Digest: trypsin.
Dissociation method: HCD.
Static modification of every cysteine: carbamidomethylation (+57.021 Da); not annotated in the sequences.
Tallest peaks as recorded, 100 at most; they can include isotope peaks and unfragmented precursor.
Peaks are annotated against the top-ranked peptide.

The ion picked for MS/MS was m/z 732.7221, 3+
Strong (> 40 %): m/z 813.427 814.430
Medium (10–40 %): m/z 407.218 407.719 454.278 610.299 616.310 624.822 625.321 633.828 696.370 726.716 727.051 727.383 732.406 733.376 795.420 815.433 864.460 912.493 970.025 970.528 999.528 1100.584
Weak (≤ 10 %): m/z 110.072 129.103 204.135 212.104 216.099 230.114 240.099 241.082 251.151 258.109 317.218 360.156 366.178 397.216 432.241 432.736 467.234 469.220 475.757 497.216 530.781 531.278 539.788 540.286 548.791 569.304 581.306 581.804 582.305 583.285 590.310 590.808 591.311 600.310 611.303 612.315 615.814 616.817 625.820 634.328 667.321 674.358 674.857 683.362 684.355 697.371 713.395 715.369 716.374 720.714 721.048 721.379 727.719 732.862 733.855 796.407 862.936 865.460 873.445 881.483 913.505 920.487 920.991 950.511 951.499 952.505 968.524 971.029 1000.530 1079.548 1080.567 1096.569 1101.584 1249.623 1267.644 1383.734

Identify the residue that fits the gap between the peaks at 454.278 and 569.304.
For a gap of 115.026, the match is aspartate (D), with residue mass 115.027.

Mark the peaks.
y2 = 204.135 | y3 = 317.218 | y4 = 454.278 | y5 = 569.304 | y6 = 716.374 | y7 = 813.427 | y7 2+ = 407.218 | y8 = 912.493 | y9 = 999.528 | y10 = 1100.584 | y17 2+ = 920.487 | y18 2+ = 970.025 | b2 = 258.109 | b5 = 600.310 | b6 = 713.395 | b8 = 881.483 | b9 = 968.524 | b10 = 1096.569 | b10 2+ = 548.791 | b13 = 1383.734 | y1-H2O = 129.103 | y7-H2O = 795.420 | y7-NH3 = 796.407 | b2-H2O = 240.099 | b2-NH3 = 241.082 | b5-H2O = 582.305 | b5-NH3 = 583.285 | b6-NH3 = 696.370 | b7-NH3 2+ = 397.216 | b8-NH3 = 864.460 | b8-H2O 2+ = 432.241 | b8-NH3 2+ = 432.736 | b9-H2O = 950.511 | b9-NH3 = 951.499 | b9-H2O 2+ = 475.757 | b10-NH3 = 1079.548 | b10-H2O 2+ = 539.788 | b11-H2O 2+ = 590.310 | b11-NH3 2+ = 590.808 | b12-NH3 = 1267.644 | b12-H2O 2+ = 633.828 | b13-H2O 2+ = 683.362 | b16-H2O 2+ = 862.936 | a2 = 230.114 | prec-H2O 3+ = 726.716 | internal SQ = 216.099 | internal HL = 251.151 | internal PFD = 360.156 | internal DHL = 366.178 | internal PFDH = 497.216 | internal PFDHL = 610.299 | internal PFDHLG = 667.321 | immonium H = 110.072 | y7 2+ 13C = 407.719 | b10-H2O 2+ 13C = 540.286 | b11-NH3 2+ 13C = 591.311 | internal PFDHL 13C = 611.303 | b12-H2O 2+ 13C = 634.328 | b6-NH3 13C = 697.371 | prec-H2O 3+ 13C = 727.051 | prec-H2O 3+ 13C2 = 727.383 | prec-H2O 3+ 13C3 = 727.719 | y7 13C = 814.430 | y7 13C2 = 815.433 | b8-NH3 13C = 865.460 | y8 13C = 913.505 | y17 2+ 13C = 920.991 | b9-NH3 13C = 952.505 | y18 2+ 13C = 970.528 | y18 2+ 13C2 = 971.029 | y9 13C = 1000.530 | y10 13C = 1101.584

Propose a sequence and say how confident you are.
QEVSRIPASQTSVPFDHLGK (0.99)

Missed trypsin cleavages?
The enzyme failed to cut after R5, giving a count of 1.

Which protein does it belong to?
Casein kinase I isoform epsilon (CSNK1E, P49674), residues 397 to 416.